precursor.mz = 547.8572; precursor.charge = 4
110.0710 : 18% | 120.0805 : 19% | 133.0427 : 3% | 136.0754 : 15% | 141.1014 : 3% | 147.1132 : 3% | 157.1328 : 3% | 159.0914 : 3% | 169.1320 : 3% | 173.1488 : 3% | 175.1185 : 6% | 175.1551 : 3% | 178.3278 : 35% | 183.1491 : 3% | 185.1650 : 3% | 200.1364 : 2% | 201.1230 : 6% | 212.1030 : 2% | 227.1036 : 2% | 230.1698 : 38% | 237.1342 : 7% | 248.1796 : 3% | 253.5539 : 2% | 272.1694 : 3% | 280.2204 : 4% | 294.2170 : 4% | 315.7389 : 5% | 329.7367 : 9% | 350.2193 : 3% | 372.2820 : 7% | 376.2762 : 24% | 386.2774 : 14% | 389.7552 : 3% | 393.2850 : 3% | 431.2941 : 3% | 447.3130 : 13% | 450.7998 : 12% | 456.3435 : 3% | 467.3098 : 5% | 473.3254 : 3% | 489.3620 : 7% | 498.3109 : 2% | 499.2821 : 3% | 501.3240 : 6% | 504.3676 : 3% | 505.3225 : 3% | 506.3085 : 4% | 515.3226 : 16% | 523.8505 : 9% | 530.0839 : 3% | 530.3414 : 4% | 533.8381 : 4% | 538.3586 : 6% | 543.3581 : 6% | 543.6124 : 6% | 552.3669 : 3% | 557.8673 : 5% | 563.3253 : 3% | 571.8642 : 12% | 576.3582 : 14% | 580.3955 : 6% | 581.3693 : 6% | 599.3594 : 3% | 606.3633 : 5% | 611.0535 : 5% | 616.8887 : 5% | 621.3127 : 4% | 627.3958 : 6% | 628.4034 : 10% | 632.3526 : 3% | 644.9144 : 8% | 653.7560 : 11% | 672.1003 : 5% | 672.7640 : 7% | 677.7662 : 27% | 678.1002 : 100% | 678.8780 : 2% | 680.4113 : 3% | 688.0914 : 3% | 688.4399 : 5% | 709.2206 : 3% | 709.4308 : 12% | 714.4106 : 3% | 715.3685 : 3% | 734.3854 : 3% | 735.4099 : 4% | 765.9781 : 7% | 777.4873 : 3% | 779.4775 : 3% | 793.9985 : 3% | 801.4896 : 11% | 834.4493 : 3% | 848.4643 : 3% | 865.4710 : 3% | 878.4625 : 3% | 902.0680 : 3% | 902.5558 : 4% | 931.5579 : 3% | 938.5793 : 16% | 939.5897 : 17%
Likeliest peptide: [+229.1629]-K[+229.1629]AIEELLK[+229.1629]EAK[+229.1629]
Estimated probability: 99%
Mods: a TMT 6/10/11-plex tag on the N-terminus, a TMT 6/10/11-plex tag on K1, a TMT 6/10/11-plex tag on K8 and a TMT 6/10/11-plex tag on K11 | Precursor mass error: -0.8 ppm | Explained intensity: 33% | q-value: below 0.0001 | Protein: Protein POLR1D, isoform 2 (POLR1D, P0DPB5) | Position in protein: 10-20 | Observed mass: 2187.400 Da
Interpreted peaks:
230.1698,whole tag
294.2170,b1(2+)
329.7367,b2(2+)
376.2762,y1
386.2774,b3(2+)
447.3130,y2
450.7998,b4(2+)
467.3098,y4(2+)
506.3085,b5-H2O(2+)
515.3226,b5(2+)
523.8505,y5(2+)
538.3586,b8(3+)
543.3581,p-H2O(4+)
543.6124,p-H2O(4+) isotope
571.8642,b6(2+)
576.3582,y3
580.3955,y6(2+)
581.3693,b9(3+)
628.4034,b7(2+)
644.9144,y7(2+)
709.4308,y8(2+)
765.9781,y9(2+)
801.4896,y10(2+)

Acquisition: Sampled organism(s): Homo sapiens. For digestion, trypsin was used. Acquired on Orbitrap Fusion Lumos with HCD.